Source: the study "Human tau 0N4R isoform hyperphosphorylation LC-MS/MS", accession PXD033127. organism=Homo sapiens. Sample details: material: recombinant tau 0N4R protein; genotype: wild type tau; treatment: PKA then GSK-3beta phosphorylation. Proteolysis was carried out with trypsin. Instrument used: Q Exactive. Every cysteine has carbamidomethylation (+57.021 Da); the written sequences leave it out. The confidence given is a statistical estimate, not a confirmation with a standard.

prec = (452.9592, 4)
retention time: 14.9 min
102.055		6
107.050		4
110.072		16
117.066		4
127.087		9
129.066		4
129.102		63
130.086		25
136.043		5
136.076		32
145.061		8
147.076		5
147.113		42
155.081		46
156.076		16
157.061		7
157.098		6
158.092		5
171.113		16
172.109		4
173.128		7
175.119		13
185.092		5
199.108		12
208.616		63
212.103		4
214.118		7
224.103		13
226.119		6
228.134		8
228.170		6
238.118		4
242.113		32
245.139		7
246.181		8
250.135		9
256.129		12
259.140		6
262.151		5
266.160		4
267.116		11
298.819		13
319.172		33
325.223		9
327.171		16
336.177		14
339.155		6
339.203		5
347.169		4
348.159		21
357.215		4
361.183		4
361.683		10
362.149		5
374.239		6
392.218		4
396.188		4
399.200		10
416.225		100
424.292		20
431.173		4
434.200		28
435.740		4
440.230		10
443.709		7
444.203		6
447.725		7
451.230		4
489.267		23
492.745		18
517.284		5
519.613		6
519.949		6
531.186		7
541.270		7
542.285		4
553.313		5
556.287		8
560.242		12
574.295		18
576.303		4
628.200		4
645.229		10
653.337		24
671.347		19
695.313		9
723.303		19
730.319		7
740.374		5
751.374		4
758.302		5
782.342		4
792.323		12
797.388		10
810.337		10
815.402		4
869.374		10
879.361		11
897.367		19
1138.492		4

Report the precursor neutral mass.
Computed: 1807.808 Da. Method: (m/z − 1.00728) × 4.

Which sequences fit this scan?
SGDRSGYSSPGSPGTPGSR - 0.99

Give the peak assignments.
117.066 = a2, 127.087 = int(PG-CO), 136.076 = immonium Y, 145.061 = b2, 155.081 = int(PG), 157.098 = int(SP-CO), 158.092 = y1-NH3, 171.113 = int(TP-CO), 175.119 = y1, 185.092 = int(SP), 199.108 = int(TP), 208.616 = y4(2+), 224.103 = int(SPG-H2O), 238.118 = int(PGT-H2O), 242.113 = int(SPG), 250.135 = y5-H2O(2+), 256.129 = int(PGT), 259.140 = y5(2+), 262.151 = y2, 319.172 = y3, 327.171 = y7-H2O(2+), 336.177 = y7(2+), 396.188 = int(PGSPG), 399.200 = y4-NH3, 416.225 = y4, 447.725 = y10-H2O(2+), 556.287 = y6-H2O, 560.242 = b6, 574.295 = y6, 653.337 = y7-H2O, 671.347 = y7, 695.313 = a7, 723.303 = b7, 740.374 = y8-H2O, 782.342 = a8, 792.323 = b8-H2O, 797.388 = y9-H2O, 810.337 = b8, 815.402 = y9, 869.374 = a9, 879.361 = b9-H2O, 897.367 = b9

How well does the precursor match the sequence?
Taking 452.9594 as the calculated m/z, the error equals -0.5 ppm.

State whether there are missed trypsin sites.
Number missed: 1, directly after R4.

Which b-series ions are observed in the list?
b2, b6, b7, b8 and b9.